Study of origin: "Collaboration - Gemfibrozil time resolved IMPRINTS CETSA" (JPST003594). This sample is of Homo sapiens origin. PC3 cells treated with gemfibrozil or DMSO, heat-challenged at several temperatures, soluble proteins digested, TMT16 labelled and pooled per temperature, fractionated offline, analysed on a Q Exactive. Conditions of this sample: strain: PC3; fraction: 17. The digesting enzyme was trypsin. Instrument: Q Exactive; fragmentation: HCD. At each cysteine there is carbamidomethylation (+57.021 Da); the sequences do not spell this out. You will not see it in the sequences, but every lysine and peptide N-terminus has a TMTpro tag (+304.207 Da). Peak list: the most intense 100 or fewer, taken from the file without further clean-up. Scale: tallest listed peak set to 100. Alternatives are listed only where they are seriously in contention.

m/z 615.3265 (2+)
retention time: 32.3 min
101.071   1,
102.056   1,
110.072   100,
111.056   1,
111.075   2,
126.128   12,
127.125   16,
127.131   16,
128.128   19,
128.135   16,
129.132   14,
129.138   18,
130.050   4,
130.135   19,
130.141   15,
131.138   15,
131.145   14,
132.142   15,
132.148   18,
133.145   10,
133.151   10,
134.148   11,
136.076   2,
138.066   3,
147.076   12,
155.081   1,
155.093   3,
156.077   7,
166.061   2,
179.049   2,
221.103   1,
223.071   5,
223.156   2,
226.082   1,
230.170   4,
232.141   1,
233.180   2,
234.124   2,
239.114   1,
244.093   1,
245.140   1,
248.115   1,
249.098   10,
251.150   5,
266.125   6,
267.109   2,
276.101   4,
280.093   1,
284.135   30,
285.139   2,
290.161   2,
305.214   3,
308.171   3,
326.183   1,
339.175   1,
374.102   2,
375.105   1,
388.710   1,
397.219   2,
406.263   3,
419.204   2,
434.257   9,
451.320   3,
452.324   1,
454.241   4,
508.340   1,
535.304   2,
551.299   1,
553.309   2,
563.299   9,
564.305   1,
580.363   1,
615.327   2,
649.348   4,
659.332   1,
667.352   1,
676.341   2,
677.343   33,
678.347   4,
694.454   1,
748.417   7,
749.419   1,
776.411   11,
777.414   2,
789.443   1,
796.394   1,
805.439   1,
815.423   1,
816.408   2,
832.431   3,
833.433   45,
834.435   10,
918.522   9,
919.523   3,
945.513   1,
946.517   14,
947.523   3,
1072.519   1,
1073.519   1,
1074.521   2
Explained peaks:
- 147.08: y1
- 284.14: y2
- 397.22: y3
- 454.24: y4
- 553.31: y5
- 667.35: y6
- 796.39: y7
- 434.26: b1
- 563.30: b2
- 677.34: b3
- 776.41: b4
- 833.43: b5
- 946.52: b6
- 266.13: y2-H2O
- 267.11: y2-NH3
- 659.33: b3-H2O
- 815.42: b5-H2O
- 816.41: b5-NH3
- 406.26: a1
- 535.30: a2
- 649.35: a3
- 748.42: a4
- 805.44: a5
- 918.52: a6
- 615.33: parent^2+
- 223.16: internal LH-CO
- 226.08: internal EN-H2O
- 244.09: internal EN
- 251.15: internal LH
- 308.17: internal GLH
- 101.07: Imm-Q
- 102.06: Imm-E
- 110.07: Imm-H
- 305.21: cleaved tag
- 126.13: reporter ion
- 127.13: reporter ion
- 127.13: reporter ion
- 128.13: reporter ion
- 128.14: reporter ion
- 129.13: reporter ion
- 129.14: reporter ion
- 130.14: reporter ion
- 130.14: reporter ion
- 131.14: reporter ion
- 131.15: reporter ion
- 132.14: reporter ion
- 132.15: reporter ion
- 133.15: reporter ion
- 133.15: reporter ion
- 134.15: reporter ion
- 111.08: Imm-H iso1
- 285.14: y2 iso1
- 564.31: b2 iso1
- 678.35: b3 iso1
- 749.42: a4 iso1
- 777.41: b4 iso1
- 834.44: b5 iso1
- 919.52: a6 iso1
- 947.52: b6 iso1
Possible sequences: {"EENVGLHQ": "99%"}
Modified residues: only the fixed ones | Elemental formula: C46[13C]7H85N13[15N]2O18 | Share of listed intensity explained: 87% | Source protein: Tropomyosin alpha-4 chain (TPM4, P67936) | Residues: 229-236 | Precursor neutral mass: 1228.638 Da | Termini: one end was not made by the enzyme | Order not shown by the fragments: none